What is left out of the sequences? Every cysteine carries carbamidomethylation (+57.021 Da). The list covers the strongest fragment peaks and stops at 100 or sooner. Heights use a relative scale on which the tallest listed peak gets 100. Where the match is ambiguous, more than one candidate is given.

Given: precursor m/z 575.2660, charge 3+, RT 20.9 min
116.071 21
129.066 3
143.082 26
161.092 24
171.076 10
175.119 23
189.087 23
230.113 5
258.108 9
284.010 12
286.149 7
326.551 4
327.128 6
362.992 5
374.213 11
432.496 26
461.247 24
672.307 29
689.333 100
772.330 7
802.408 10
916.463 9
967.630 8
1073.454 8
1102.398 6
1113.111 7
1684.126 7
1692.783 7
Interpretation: STSTSDTQNINNSAQR
Confidence: probable
Modifications: none
Chemical formula: C65H110N24O31
Monoisotopic mass: 1722.7769 Da
Explained intensity: 63%
Source protein: Fibroblast growth factor receptor substrate 2 (FRS2, Q8WU20)
Matched peaks:
161.092 → a2
171.076 → b2-18
175.119 → y1
189.087 → b2
230.113 → int TQ
258.108 → b3-18
286.149 → y2-17
374.213 → y3
461.247 → y4
672.307 → y6-17
689.333 → y6
916.463 → y8

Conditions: Origin (species): Homo sapiens. The method of fragmentation was HCD.